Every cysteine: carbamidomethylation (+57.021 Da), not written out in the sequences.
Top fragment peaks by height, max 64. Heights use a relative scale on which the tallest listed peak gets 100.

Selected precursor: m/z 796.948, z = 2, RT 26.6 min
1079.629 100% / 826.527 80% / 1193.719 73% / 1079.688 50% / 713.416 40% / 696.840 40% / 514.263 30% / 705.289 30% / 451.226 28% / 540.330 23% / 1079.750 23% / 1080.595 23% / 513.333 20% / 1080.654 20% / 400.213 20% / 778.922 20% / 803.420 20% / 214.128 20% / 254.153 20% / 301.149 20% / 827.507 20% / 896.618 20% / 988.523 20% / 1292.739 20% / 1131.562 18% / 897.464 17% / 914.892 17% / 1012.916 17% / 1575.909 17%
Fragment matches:
513.333,y4
713.416,y6
826.527,y7
1079.629,y10
540.330,y10(2+)
1193.719,y11
1292.739,y12
301.149,b3
400.213,b4
514.263,b5
1080.595,b11
254.153,internal PGV
Best hit: VNSVNPGVIVTPLQR 0.90
Molecular formula: C70H121N21O21
Explained intensity: 54%
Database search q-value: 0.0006
Precursor neutral mass: 1591.881 Da
Order not shown by the fragments: V1-S3, P6-V8, V10-T11, P12-R15

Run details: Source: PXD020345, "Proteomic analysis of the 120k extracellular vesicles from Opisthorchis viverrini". In terms of species, the sample is from Opisthorchis viverrini. Proteins were proteolysed with trypsin. Acquisition was done on TripleTOF 6600.